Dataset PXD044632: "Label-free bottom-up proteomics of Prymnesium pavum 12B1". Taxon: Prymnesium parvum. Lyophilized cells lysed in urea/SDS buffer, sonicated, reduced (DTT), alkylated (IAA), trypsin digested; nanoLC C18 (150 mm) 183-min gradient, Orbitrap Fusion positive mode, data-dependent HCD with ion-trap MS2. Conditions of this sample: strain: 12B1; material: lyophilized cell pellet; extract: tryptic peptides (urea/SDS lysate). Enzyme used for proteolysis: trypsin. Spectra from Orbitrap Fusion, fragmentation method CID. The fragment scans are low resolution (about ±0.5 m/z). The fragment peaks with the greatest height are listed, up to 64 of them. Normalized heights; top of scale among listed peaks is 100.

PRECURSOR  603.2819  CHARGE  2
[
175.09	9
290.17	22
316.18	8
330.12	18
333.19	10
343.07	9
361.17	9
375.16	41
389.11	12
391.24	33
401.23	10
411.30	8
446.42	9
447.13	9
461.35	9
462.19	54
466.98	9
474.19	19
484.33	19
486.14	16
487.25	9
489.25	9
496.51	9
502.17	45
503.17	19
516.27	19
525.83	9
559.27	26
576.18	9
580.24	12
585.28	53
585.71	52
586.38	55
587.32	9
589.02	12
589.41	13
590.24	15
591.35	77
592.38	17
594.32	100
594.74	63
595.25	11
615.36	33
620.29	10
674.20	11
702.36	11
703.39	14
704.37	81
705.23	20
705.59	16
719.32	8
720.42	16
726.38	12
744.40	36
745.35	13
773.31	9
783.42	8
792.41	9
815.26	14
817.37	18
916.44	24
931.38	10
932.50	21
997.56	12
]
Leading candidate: GDDTLLEATDR
Certainty: very strong, 99%
Lower-ranked matches: none
Mass error: -6.6 ppm
Share of listed intensity explained: 46%
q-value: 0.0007
Source protein: Aminotransferase class I/classII large domain-containing protein (AB1Y20_022311, A0AB34JGI8)
Observed mass: 1204.549 Da
Order not shown by the fragments: G1-T4
Annotation:
175.09 y(1)
290.17 y(2)
361.17 a(4)
389.11 b(4)
391.24 y(3)
462.19 y(4)
502.17 b(5)
503.17 b(5) isotope
591.35 y(5)
592.38 y(5) isotope
594.32 precursor-H2O 2+
615.36 b(6)
704.37 y(6)
705.23 y(6) isotope
726.38 b(7)-H2O
744.40 b(7)
745.35 b(7) isotope
817.37 y(7)
916.44 b(9)